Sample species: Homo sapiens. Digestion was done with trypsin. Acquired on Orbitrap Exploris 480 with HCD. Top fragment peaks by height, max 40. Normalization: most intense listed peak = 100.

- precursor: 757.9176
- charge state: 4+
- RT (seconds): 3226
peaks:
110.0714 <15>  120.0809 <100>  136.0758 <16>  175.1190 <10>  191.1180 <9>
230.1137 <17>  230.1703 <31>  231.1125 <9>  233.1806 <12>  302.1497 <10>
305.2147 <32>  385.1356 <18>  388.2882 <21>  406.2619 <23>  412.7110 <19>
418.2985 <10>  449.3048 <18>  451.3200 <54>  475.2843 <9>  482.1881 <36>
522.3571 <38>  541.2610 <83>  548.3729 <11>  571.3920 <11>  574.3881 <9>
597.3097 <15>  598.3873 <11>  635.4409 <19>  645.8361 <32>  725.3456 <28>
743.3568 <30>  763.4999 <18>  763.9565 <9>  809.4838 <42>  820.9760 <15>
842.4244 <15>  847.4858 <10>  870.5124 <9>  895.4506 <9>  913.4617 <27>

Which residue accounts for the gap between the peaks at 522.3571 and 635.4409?
Taking the difference yields 113.0838, in agreement with leucine or isoleucine (L/I), residue mass 113.0841.

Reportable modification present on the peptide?
Yes. Present: a TMTpro tag on the N-terminus, dioxidation on C2, a TMTpro tag on K15 and a TMTpro tag on K20.

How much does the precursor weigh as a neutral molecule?
3027.641 Da, where the mass equals 4 times (m/z − 1.00728).

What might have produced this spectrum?
[+304.2071]-TC[+31.9898]TTVAFTQVNSEDK[+304.2071]GALAK[+304.2071] (fairly high, 90%)

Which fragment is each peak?
120.0809  imm. F
541.2610  b2
451.3200  y1
522.3571  y2
305.2147  intact tag
743.3568  b4
725.3456  b4-H2O
913.4617  b6
406.2619  b1
635.4409  y3
763.4999  y5
230.1137  int TQ
842.4244  b5
820.9760  y10(2+)
895.4506  b6-H2O
870.5124  y11(2+)
763.9565  y9(2+)